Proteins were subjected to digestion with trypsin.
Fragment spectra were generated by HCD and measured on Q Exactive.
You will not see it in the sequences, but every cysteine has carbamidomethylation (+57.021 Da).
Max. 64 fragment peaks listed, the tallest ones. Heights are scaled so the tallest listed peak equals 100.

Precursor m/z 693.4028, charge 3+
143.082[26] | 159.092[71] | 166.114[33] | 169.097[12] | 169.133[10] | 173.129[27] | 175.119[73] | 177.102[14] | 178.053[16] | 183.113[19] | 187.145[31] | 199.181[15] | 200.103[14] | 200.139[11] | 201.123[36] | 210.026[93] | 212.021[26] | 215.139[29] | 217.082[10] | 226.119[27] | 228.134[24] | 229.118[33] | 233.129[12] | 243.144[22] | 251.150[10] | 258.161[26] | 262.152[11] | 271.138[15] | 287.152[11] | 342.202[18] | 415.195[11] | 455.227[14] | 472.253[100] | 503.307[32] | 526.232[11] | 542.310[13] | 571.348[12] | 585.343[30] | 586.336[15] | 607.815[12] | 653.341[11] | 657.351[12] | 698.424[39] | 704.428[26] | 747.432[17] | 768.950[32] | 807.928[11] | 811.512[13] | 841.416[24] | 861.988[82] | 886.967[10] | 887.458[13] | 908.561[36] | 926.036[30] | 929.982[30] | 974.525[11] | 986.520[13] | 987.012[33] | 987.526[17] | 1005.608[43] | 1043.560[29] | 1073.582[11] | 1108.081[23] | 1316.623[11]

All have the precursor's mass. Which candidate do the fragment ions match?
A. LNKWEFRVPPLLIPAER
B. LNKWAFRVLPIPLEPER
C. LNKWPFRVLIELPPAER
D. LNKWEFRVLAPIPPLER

Option A.

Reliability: 0.99
Labelled peaks: {"159.092": "immonium W", "169.097": "internal-PA", "175.119": "y(1)", "200.139": "a(2)", "228.134": "b(2)", "243.144": "internal-NK", "455.227": "y(4)-NH3", "472.253": "y(4)", "503.307": "y(9)^2", "542.310": "b(4)", "585.343": "y(5)", "653.341": "b(5)-H2O", "698.424": "y(6)", "704.428": "y(12)^2", "747.432": "b(12)^2", "768.950": "y(13)^2", "811.512": "y(7)", "861.988": "y(14)^2", "908.561": "y(8)", "926.036": "y(15)^2", "974.525": "b(7)", "1005.608": "y(9)", "1073.582": "b(8)"}